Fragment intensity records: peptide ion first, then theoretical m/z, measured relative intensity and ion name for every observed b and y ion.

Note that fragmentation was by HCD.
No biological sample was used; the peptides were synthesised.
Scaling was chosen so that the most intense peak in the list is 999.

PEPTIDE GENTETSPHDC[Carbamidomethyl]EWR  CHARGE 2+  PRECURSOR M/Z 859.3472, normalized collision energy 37
	175.119 [210] y1
	187.071 [290] b2
	301.114 [120] b3
	361.198 [490] y2
	402.162 [110] b4
	490.241 [50] y3
	500.209 [170] y7(2+)
	531.205 [20] b5
	543.725 [30] y8(2+)
	650.271 [649] y4
	765.298 [330] y5
	766.315 [80] y12(2+)
	902.357 [180] y6
	999.410 [999] y7
	1068.423 [60] b10
	1086.442 [420] y8
	1187.490 [460] y9
	1316.532 [160] y10
	1417.580 [70] y11
	1531.623 [20] y12

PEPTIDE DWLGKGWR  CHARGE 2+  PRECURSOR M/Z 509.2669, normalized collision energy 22
	175.119 [80] y1
	302.114 [819] b2
	358.714 [390] y6(2+)
	361.198 [20] y2
	415.198 [180] b3
	418.220 [290] y3
	451.753 [999] y7(2+)
	472.219 [60] b4
	546.315 [110] y4
	600.314 [20] b5
	603.336 [929] y5
	657.336 [20] b6
	716.420 [619] y6
	843.415 [40] b7

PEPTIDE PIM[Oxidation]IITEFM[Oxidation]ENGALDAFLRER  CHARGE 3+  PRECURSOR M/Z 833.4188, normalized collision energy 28
	175.119 [230] y1
	211.144 [519] b2
	304.162 [70] y2
	358.180 [909] b3
	396.230 [270] y6(2+)
	471.264 [539] b4
	574.315 [190] y10(2+)
	584.348 [270] b5
	631.336 [70] y11(2+)
	685.395 [60] b6
	769.375 [180] y13(2+)
	791.452 [240] y6
	842.909 [240] y14(2+)
	907.431 [340] y15(2+)
	957.954 [999] y16(2+)
	961.506 [60] b8
	1014.496 [599] y17(2+)
	1071.038 [490] y18(2+)
	1144.556 [529] y19(2+)

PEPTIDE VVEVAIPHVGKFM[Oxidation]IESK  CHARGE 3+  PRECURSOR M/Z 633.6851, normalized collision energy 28
	147.113 [50] y1
	199.144 [490] b2
	234.145 [80] y2
	328.187 [260] b3
	427.255 [40] b4
	476.271 [30] y4
	498.292 [30] b5
	596.313 [70] y10(2+)
	623.307 [10] y5
	644.840 [899] y11(2+)
	701.382 [160] y12(2+)
	736.900 [340] y13(2+)
	770.375 [40] y6
	786.434 [350] y14(2+)
	850.956 [999] y15(2+)
	898.470 [10] y7
	900.490 [110] y16(2+)
	955.492 [90] y8
	1054.560 [50] y9
	1191.619 [10] y10
	1288.672 [170] y11

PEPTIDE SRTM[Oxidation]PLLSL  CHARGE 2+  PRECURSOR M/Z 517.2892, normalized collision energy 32
	132.102 [410] y1
	219.134 [989] y2
	244.140 [20] b2
	246.615 [230] b4(2+)
	295.142 [290] b5(2+)
	332.218 [50] y3
	345.188 [40] b3
	351.684 [270] b6(2+)
	408.226 [100] b7(2+)
	451.742 [90] b8(2+)
	492.223 [999] b4
	542.355 [50] y5
	589.276 [30] b5
	702.360 [649] b6
	815.444 [799] b7
	902.476 [200] b8

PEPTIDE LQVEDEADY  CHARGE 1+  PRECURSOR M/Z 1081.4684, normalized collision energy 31
	182.081 [50] y1
	242.150 [999] b2
	297.108 [50] y2
	341.218 [260] b3
	470.261 [80] b4
	585.288 [60] b5
	714.330 [40] b6
	785.368 [20] b7

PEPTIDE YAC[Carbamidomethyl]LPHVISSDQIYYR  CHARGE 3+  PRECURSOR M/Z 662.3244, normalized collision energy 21
	175.119 [20] y1
	235.108 [270] b2
	338.182 [30] y2
	371.671 [30] b6(2+)
	395.138 [110] b3
	421.205 [30] b7(2+)
	477.747 [70] b8(2+)
	501.246 [190] y3
	508.222 [60] b4
	516.243 [30] y8(2+)
	521.263 [30] b9(2+)
	572.785 [20] y9(2+)
	614.330 [80] y4
	622.292 [60] b11(2+)
	686.322 [60] b12(2+)
	690.849 [50] y11(2+)
	739.375 [250] y12(2+)
	742.864 [80] b13(2+)
	795.917 [170] y13(2+)
	841.403 [30] b7
	857.415 [30] y6
	875.933 [999] y14(2+)
	911.451 [250] y15(2+)
	944.447 [50] y7
	954.487 [20] b8
	1031.479 [140] y8
	1041.519 [20] b9
	1144.563 [80] y9
	1243.578 [20] b11

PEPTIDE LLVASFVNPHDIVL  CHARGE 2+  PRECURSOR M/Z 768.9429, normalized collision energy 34
	132.102 [20] y1
	227.175 [999] b2
	231.170 [50] y2
	326.244 [230] b3
	397.281 [40] b4
	484.313 [10] b5
	596.340 [110] y5
	606.325 [10] y11(2+)
	631.381 [20] b6
	693.393 [250] y6
	807.436 [60] y7
	906.504 [40] y8
	1053.573 [40] y9
	1140.605 [90] y10
	1193.631 [30] b11
	1211.642 [100] y11
	1306.715 [10] b12
	1310.710 [50] y12

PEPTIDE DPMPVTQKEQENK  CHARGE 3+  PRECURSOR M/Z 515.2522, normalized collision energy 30
	147.113 [30] y1
	213.087 [180] b2
	261.156 [70] y2
	344.127 [60] b3
	390.198 [10] y3
	502.754 [100] y8(2+)
	518.257 [30] y4
	552.288 [80] y9(2+)
	600.815 [999] y10(2+)
	647.299 [60] y5
	666.335 [190] y11(2+)
	775.394 [50] y6
	903.453 [30] y7
	1004.501 [120] y8
	1103.569 [20] y9

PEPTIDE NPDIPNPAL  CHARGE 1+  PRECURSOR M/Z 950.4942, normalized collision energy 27
	212.103 [390] b2
	300.192 [649] y3
	327.130 [140] b3
	414.235 [50] y4
	440.214 [340] b4
	511.287 [999] y5
	537.267 [50] b5
	624.372 [80] y6
	651.310 [100] b6
	819.400 [30] b8
	836.451 [70] y8

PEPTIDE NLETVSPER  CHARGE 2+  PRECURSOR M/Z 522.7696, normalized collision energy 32
	175.119 [140] y1
	228.134 [390] b2
	357.177 [180] b3
	401.214 [150] y3
	409.206 [10] y7(2+)
	458.225 [90] b4
	488.246 [410] y4
	587.315 [270] y5
	644.325 [20] b6
	688.362 [699] y6
	817.405 [999] y7
	930.489 [30] y8

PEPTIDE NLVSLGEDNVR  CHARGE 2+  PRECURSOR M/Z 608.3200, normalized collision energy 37
	175.119 [200] y1
	228.134 [500] b2
	274.187 [50] y2
	327.203 [250] b3
	388.230 [300] y3
	503.257 [140] y4
	632.300 [60] y5
	689.321 [539] y6
	802.405 [200] y7
	889.437 [999] y8
	988.506 [480] y9

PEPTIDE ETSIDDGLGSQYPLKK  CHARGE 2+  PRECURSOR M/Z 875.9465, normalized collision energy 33
	147.113 [130] y1
	231.098 [120] b2
	275.208 [240] y2
	318.130 [180] b3
	388.292 [50] y3
	460.764 [20] y8(2+)
	485.345 [999] y4
	545.816 [50] y10(2+)
	546.241 [20] b5
	603.330 [60] y11(2+)
	648.408 [230] y5
	660.843 [90] y12(2+)
	717.385 [90] y13(2+)
	718.289 [30] b7
	760.901 [140] y14(2+)
	776.466 [50] y6
	811.425 [50] y15(2+)
	831.373 [20] b8
	863.499 [140] y7
	888.395 [10] b9
	920.520 [649] y8
	1033.604 [130] y9
	1090.625 [400] y10
	1103.485 [10] b11
	1205.652 [260] y11
	1266.548 [10] b12
	1320.679 [529] y12
	1433.763 [70] y13
	1520.796 [90] y14

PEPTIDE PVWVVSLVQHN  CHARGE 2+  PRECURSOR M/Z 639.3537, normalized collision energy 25
	133.061 [160] y1
	197.128 [639] b2
	270.120 [160] y2
	383.208 [599] b3
	398.178 [120] y3
	482.276 [440] b4
	497.247 [160] y4
	541.293 [180] y9(2+)
	581.345 [290] b5
	610.331 [130] y5
	697.363 [410] y6
	796.431 [799] y7
	895.500 [380] y8
	1081.579 [999] y9
	1180.647 [130] y10